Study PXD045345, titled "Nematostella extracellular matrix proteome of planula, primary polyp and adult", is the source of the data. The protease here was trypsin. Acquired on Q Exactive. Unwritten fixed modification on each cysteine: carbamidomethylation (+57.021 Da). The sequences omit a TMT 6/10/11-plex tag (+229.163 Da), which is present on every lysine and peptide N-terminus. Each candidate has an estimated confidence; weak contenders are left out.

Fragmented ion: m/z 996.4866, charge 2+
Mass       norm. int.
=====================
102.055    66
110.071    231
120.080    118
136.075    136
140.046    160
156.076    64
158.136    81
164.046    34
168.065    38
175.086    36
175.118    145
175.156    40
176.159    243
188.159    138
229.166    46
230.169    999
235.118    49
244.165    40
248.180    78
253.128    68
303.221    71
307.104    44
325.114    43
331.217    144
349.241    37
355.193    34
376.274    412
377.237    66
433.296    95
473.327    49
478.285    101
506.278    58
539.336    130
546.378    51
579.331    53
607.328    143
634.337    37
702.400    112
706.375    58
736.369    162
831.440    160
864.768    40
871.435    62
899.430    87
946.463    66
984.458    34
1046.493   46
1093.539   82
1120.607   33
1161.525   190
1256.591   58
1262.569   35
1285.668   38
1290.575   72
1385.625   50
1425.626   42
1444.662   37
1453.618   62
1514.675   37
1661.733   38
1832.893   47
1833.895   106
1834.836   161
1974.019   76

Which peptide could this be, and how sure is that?
TFEEYFDEYYK (0.99)

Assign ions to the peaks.
230.17 is cleaved tag, 376.27 is y1, 1161.53 is b7, 736.37 is b4, 831.44 is y4, 331.22 is b1, 607.33 is b3, 136.08 is Imm-Y, 539.34 is y2, 120.08 is Imm-F, 702.40 is y3, 478.29 is b2, 899.43 is b5, 1093.54 is y6, 1290.58 is b8, 303.22 is a1, 102.06 is Imm-E, 946.46 is y5, 1453.62 is b9, 871.44 is a5, 1256.59 is y7, 579.33 is a3, 1385.63 is y8, 1046.49 is b6, 1425.63 is a9, 1661.73 is y10, 1514.68 is y9, 1262.57 is a8

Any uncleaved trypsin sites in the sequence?
Missed cleavages: none.

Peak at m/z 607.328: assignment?
For m/z 607.328, the assignment is b3: the first 3 residues (TFE), charge 1+.